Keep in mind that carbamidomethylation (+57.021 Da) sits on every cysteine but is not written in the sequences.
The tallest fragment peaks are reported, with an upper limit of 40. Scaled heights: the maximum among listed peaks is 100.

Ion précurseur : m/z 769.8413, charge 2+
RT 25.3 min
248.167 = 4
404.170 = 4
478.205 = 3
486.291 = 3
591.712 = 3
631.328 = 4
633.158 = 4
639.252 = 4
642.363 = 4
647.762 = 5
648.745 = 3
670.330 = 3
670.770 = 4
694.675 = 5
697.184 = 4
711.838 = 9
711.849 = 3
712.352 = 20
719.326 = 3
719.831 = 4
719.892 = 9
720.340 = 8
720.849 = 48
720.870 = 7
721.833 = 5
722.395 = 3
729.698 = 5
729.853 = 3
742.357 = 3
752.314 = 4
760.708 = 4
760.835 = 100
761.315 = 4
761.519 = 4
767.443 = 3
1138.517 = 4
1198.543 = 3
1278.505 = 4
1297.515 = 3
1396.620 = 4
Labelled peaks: y4 at 486.291, b9^2+ at 591.712, b8-H3PO4^2+ at 478.205, b10-NH3 at 1278.505, b10-H2O^2+ at 639.252, prec-H3PO4^2+ at 720.849, prec-H2O^2+ at 760.835, prec-NH3^2+ at 761.315
Call: EENS[+79.9663]RDLEELPK
How sure: 60%
Also possible: none in contention
Precursor neutral mass: 1537.668 Da

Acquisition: Origin (species): Homo sapiens. Sample details: strain: HEK293T; material: cell lysate; extract: TiO2 phosphopeptide enrichment. Digestion: trypsin.